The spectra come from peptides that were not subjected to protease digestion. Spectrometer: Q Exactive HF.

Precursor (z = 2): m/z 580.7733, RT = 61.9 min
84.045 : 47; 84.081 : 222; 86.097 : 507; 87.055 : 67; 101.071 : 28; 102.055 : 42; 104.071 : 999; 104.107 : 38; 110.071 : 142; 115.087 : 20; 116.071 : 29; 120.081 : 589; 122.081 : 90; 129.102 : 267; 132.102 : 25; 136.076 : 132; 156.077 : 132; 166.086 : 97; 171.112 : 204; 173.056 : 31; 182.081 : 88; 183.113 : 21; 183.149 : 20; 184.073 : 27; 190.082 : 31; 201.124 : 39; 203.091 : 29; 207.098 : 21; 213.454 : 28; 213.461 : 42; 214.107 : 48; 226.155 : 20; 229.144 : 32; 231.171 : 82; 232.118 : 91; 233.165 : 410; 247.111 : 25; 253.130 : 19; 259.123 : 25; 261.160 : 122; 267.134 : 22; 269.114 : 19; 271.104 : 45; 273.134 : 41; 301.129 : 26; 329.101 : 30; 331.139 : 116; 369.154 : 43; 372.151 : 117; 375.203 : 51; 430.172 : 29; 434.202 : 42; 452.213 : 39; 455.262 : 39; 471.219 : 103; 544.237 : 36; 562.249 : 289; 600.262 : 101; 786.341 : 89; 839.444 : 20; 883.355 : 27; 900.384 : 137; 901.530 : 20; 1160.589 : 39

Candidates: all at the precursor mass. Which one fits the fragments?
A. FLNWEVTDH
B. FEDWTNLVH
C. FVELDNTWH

Choice A (FLNWEVTDH). b and y ion matches: 9 for A, 1 for B and 1 for C.

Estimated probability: 99%
Matched peaks:
84.045 Imm-E-H2O
86.097 Imm-L/I
87.055 Imm-N
102.055 Imm-E
110.071 Imm-H
120.081 Imm-F
156.077 y1
233.165 a2
261.160 b2
271.104 y2
372.151 y3
375.203 b3
430.172 internal-NWE
471.219 y4
600.262 y5
786.341 y6
883.355 y7-NH3
900.384 y7